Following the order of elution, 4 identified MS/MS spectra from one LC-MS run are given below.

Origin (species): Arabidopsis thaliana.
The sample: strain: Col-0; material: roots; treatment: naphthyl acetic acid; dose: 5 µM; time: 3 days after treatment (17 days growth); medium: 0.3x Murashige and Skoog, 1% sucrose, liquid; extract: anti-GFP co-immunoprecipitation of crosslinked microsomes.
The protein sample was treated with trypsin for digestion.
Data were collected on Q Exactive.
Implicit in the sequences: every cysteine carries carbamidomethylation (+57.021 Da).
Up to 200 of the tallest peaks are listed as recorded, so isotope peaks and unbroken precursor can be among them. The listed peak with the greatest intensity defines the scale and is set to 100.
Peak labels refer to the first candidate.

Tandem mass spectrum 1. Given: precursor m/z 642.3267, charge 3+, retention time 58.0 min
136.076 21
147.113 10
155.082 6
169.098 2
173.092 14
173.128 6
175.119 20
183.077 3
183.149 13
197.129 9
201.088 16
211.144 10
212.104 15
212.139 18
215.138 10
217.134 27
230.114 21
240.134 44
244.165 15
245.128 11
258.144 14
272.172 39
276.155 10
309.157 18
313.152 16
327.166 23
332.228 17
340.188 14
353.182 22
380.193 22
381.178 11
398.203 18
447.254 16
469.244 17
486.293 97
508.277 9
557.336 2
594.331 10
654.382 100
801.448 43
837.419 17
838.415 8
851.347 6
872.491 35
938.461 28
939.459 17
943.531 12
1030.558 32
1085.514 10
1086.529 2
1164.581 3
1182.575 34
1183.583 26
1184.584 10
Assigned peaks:
* 147.113 = y1
* 173.092 = a2
* 183.077 = b2-H2O
* 201.088 = b2
* 332.228 = y3
* 353.182 = y6-H2O^2
* 447.254 = y4
* 594.331 = y5
* 837.419 = y8
* 838.415 = y8 iso1
* 938.461 = y9
* 939.459 = y9 iso1
* 1085.514 = y10
* 1164.581 = y11-H2O
* 1182.575 = y11
* 1183.583 = y11 iso1
* 1184.584 = y11 iso2
Peptide candidates:
- EALTQTVPFTGGEFN[Deamidated]GKK: very high, 98%
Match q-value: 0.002
Measured neutral mass: 1923.958 Da

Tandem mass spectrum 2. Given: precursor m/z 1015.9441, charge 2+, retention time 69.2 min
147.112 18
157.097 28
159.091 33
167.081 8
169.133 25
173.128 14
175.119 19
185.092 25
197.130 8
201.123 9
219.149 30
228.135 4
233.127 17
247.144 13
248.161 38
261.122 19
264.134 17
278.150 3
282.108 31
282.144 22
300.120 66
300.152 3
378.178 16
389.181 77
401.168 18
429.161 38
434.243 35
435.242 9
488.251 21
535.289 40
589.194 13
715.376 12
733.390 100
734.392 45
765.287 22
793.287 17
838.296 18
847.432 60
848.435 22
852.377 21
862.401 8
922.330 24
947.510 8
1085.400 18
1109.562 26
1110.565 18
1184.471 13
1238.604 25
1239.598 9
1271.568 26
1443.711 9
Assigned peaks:
* 147.112 = y1
* 157.097 = a2
* 159.091 = immonium W
* 167.081 = b2-H2O
* 185.092 = b2
* 248.161 = y2
* 282.108 = b3-H2O
* 300.120 = b3
* 389.181 = TTW internal
* 401.168 = a4
* 429.161 = b4
* 434.243 = y3
* 435.242 = y3 iso1
* 535.289 = y4
* 589.194 = b5
* 715.376 = y6-H2O
* 733.390 = y6
* 734.392 = y6 iso1
* 765.287 = a7
* 793.287 = b7
* 847.432 = y7
* 848.435 = y7 iso1
* 922.330 = b8
* 1085.400 = b9
* 1109.562 = y9
* 1110.565 = y9 iso1
* 1184.471 = b10
* 1238.604 = y10
* 1239.598 = y10 iso1
Peptide candidates:
- PSDECGFEYVNPTTWTK: very high, 99%
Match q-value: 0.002
Measured neutral mass: 2029.874 Da

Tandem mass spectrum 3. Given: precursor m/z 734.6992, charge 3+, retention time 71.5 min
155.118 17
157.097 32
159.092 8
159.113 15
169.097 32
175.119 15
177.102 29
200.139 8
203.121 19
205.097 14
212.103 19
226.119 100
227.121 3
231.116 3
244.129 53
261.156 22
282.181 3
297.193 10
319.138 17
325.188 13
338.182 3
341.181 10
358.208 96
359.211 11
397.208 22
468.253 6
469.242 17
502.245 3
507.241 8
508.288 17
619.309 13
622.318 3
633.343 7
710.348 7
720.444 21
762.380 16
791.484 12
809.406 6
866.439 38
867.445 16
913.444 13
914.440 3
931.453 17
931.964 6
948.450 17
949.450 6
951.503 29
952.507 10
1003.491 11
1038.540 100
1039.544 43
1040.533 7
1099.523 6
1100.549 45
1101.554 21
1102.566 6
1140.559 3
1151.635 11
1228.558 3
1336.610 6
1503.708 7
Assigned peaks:
* 175.119 = y1
* 203.121 = a2
* 231.116 = b2
* 502.245 = y9^2
* 508.288 = y4
* 710.348 = y6
* 809.406 = y7
* 866.439 = y8
* 867.445 = y8 iso1
* 1003.491 = y9
* 1100.549 = y10
* 1101.554 = y10 iso1
* 1102.566 = y10 iso2
Peptide candidates:
- VMFDLHSTGLPHGVSDVFSR selected as M+1: high, 90%
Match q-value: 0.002
Measured neutral mass: 2201.076 Da (M+1 peak)

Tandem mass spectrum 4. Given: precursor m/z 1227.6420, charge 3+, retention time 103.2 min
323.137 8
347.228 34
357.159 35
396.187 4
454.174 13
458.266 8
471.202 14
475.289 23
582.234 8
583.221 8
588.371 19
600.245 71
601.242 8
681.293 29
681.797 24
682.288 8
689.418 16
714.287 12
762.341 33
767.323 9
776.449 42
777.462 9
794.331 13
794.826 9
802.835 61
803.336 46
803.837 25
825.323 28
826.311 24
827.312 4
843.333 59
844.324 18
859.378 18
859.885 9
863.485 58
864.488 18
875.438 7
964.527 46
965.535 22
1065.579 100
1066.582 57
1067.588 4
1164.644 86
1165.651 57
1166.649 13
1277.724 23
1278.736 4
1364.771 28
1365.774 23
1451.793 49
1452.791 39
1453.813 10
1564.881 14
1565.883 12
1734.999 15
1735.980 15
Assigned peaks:
* 323.137 = b3-H2O
* 347.228 = y3
* 357.159 = PMQ internal
* 454.174 = b4-H2O
* 458.266 = y4-NH3
* 471.202 = NPMQ internal
* 475.289 = y4
* 582.234 = b5-H2O
* 583.221 = b5-NH3
* 588.371 = y5
* 600.245 = b5
* 689.418 = y6
* 714.287 = b6
* 776.449 = y7
* 825.323 = b7-H2O
* 826.311 = b7-NH3
* 827.312 = b7-NH3 iso1
* 843.333 = b7
* 863.485 = y8
* 864.488 = y8 iso1
* 964.527 = y9
* 965.535 = y9 iso1
* 1065.579 = y10
* 1066.582 = y10 iso1
* 1067.588 = y10 iso2
* 1164.644 = y11
* 1165.651 = y11 iso1
* 1166.649 = y11 iso2
* 1277.724 = y12
* 1278.736 = y12 iso1
* 1364.771 = y13
* 1365.774 = y13 iso1
* 1451.793 = y14
* 1452.791 = y14 iso1
* 1564.881 = y15
* 1565.883 = y15 iso1
* 1734.999 = y17
Peptide candidates:
- ENPMQNEP[Oxidation]TTYNNALLVGLLSSLVTTSSTLQSLK selected as M+1: high, 90%
Measured neutral mass: 3679.904 Da (M+1 peak)